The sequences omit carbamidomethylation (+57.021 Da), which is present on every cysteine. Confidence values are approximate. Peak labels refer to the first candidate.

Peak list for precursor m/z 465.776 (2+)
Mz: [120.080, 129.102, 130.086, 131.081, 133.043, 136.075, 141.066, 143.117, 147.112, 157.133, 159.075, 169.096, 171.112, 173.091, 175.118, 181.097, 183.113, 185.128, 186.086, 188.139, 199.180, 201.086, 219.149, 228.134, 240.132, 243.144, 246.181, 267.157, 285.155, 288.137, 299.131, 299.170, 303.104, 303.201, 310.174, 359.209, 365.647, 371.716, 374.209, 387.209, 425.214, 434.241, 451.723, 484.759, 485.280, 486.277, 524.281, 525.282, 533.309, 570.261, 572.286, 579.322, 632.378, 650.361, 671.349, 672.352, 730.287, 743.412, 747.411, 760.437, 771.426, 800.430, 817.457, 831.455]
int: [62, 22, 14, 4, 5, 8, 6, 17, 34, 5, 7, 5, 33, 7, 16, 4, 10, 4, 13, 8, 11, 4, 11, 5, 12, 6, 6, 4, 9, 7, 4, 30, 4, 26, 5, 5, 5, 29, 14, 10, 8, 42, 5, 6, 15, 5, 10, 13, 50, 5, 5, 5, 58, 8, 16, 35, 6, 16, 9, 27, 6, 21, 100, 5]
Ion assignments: 147.112 (y1 +K) | 246.181 (y2 +V) | 303.201 (y3 +G) | 434.241 (y4 +M) | 533.309 (y5 +V) | 267.157 (y5^2+) | 632.378 (y6 +V) | 760.437 (y7 +Q) | 817.457 (y8 +G) | 171.112 (b2 +LG) | 299.170 (b3 +Q) | 129.102 (y1-H2O) | 130.086 (y1-NH3) | 743.412 (y7-NH3) | 800.430 (y8-NH3) | 143.117 (a2) | 186.086 (int GQ) | 228.134 (int QV) | 285.155 (int GQV) | 288.137 (int VMG)
Proposed sequence: LGQVVMGVK, 0.99
Modified residues: none | Molecular formula: C41H75N11O11S | Bond coverage: 8 of 8 | Protein: Eukaryotic translation initiation factor 3 subunit E (eif-3.E, O61820) | Residues the ladder does not order: none

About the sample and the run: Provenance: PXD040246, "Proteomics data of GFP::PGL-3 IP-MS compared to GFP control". The sample material stems from Caenorhabditis elegans. Recorded for this sample: material: embryos; treatment: heat stress (26 °C); extract: GFP-Trap immunoprecipitation. Digestion was done with trypsin. Spectra were acquired by HCD fragmentation; the instrument was Orbitrap Exploris 480.